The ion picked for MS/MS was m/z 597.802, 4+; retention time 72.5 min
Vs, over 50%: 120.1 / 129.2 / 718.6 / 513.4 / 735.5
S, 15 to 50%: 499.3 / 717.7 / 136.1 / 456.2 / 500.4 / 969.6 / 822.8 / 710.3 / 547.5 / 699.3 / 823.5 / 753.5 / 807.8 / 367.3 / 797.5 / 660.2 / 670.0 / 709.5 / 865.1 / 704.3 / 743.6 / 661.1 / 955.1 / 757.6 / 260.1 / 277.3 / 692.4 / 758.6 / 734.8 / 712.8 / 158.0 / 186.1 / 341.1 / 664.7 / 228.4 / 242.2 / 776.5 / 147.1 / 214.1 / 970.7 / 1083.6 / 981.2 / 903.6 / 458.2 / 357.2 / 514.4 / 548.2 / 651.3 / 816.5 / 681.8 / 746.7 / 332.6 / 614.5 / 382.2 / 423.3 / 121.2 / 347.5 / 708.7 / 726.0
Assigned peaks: y_1 +K (147.1), y_2 +L (260.1), y_4 +PV (456.2), y_5 +G (513.4), y_6 +F (660.2), y_8 +EN (903.6), b_2 +NA (186.1), b_11++ (670.0), b_12++ +F (743.6), b_13++ +E (807.8), b_18+++ (710.3), y_2-H2O (242.2), y_3-H2O (341.1), a_2 or b_3++ (158.0), b_14++ or y_14-NH3++ (865.1), immonium F (120.1), immonium Y (136.1), y_5 13C (514.4)
Candidate sequences:
1) NAEKAEEYQKFFENFGPVLK (0.99)
Modifications: none
Calculated mass: 2387.1798 Da
Explained intensity: 32%
Backbone bonds with an ion: 9 of 19
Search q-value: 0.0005
Measured neutral mass: 2387.179 Da

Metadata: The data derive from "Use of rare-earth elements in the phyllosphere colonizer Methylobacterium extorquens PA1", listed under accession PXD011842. Species sampled: Methylorubrum extorquens PA1. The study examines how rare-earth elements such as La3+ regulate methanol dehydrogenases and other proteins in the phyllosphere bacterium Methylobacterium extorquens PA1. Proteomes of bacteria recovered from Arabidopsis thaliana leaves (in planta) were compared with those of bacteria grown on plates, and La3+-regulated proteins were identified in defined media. Experimental condition: strain: PA1; material: bacterial cells. Digestion: trypsin. How were the spectra acquired? On Orbitrap Fusion, using HCD. Fragment m/z values are accurate only to about 0.5.